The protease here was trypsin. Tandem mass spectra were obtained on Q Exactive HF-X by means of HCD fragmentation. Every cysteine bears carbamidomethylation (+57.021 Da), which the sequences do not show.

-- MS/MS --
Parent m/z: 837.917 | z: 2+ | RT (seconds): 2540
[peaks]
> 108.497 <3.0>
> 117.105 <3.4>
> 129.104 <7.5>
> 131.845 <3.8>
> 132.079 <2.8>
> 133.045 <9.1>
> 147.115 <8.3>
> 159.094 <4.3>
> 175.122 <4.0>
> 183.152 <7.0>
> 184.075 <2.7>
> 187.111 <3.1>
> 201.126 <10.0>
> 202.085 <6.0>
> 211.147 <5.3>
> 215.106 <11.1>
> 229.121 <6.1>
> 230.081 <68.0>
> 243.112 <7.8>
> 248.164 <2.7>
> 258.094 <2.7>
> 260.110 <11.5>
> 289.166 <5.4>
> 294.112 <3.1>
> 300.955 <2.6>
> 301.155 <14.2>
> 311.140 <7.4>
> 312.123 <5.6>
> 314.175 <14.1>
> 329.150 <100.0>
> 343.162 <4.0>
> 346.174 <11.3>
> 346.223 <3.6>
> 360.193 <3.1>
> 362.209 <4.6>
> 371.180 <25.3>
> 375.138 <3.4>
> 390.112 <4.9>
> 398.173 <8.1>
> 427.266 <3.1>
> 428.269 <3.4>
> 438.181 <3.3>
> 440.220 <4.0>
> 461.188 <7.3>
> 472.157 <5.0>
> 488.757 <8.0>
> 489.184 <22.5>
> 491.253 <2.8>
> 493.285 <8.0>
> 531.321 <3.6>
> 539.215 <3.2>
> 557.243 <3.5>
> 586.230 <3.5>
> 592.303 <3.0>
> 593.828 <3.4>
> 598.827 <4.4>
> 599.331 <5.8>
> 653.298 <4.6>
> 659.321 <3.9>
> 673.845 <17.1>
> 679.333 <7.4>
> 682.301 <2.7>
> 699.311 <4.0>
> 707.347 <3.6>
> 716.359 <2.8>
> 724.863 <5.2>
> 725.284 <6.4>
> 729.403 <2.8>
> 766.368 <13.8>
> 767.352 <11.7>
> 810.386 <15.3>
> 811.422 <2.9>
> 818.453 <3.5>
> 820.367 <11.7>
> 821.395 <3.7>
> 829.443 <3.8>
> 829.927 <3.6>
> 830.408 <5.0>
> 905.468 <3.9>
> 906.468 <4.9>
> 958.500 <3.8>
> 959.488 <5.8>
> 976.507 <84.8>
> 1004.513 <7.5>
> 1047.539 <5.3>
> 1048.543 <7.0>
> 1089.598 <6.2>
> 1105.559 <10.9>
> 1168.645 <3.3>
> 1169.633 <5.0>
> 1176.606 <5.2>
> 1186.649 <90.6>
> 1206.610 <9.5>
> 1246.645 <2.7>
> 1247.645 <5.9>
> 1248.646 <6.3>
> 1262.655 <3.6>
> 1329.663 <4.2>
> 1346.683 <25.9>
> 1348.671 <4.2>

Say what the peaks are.
y1	147.115
y2	248.164
y3	362.209
y4	491.253
y5	592.303
y6	679.333
y7	766.368
y9	976.507
y9(2+)	488.757
y10	1089.598
y11	1186.649
y11(2+)	593.828
y12	1346.683
y12(2+)	673.845
b2	230.081
b3	329.150
b4	489.184
y1-18	129.104
y9-18	958.500
y9-17	959.488
y11-18	1168.645
y11-17	1169.633
y12-17	1329.663
b3-18	311.140
b3-17	312.123
b4-17	472.157
b6-17	682.301
a2	202.085
a3	301.155
a4	461.188
PL-28 internal	183.152
DV-28 internal	187.111
LS internal	201.126
PL internal	211.147
DV internal	215.106
CP internal	258.094
VC internal	260.110
CPL internal	371.180
DVC internal	375.138
immonium C(cam)	133.045

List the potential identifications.
NDVCPLPLSSTENTK, probability 0.99

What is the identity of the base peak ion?
Ion: b3. m/z: 329.150. Corresponds to the first 3 residues (NDV), charge 1+.

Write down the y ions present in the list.
y1, y2, y3, y4, y5, y6, y7, y9, y10, y11 and y12.

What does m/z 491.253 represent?
m/z 491.253 = y4; the last 4 residues (ENTK), charge 1+.